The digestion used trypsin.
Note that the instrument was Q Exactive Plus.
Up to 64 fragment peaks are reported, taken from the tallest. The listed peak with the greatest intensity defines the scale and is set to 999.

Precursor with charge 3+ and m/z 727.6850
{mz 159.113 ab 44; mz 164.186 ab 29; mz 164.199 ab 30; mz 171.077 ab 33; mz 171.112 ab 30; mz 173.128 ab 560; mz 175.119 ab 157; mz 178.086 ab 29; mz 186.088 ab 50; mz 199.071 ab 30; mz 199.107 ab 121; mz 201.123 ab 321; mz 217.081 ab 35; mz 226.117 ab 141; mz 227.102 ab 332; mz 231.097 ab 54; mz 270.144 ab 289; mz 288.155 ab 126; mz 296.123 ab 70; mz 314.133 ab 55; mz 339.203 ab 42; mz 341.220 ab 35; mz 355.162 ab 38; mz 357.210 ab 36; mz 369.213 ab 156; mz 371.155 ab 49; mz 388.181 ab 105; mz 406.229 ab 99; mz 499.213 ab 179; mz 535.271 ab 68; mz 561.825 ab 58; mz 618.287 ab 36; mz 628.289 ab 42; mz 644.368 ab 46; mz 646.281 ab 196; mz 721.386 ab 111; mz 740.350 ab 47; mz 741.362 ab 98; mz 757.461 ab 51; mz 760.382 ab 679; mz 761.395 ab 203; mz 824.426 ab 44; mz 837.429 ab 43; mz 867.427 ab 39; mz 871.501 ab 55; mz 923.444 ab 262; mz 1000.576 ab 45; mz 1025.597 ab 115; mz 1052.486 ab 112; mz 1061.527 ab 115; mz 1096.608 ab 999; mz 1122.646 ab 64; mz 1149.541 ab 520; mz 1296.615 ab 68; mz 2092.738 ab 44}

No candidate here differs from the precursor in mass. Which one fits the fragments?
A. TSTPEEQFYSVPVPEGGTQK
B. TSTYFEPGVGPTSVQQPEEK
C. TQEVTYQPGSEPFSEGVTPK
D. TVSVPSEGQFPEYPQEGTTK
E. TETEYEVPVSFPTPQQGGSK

D = TVSVPSEGQFPEYPQEGTTK.

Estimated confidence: 99%
Peak assignments: 406.229 (y4), 535.271 (y5), 760.382 (y7), 923.444 (y8), 1052.486 (y9), 1149.541 (y10), 1296.615 (y11), 201.123 (b2), 288.155 (b3), 270.144 (b3-H2O), 369.213 (b4-H2O), 867.427 (b9-H2O), 173.128 (a2), 186.088 (internal GQ), 199.071 (internal SE-H2O), 199.107 (internal PE-CO), 217.081 (internal SE), 226.117 (internal PQ), 227.102 (internal PE), 296.123 (internal PSE-H2O), 314.133 (internal PSE), 355.162 (internal PQE), 371.155 (internal PSEG), 499.213 (internal PSEGQ), 646.281 (internal PSEGQF)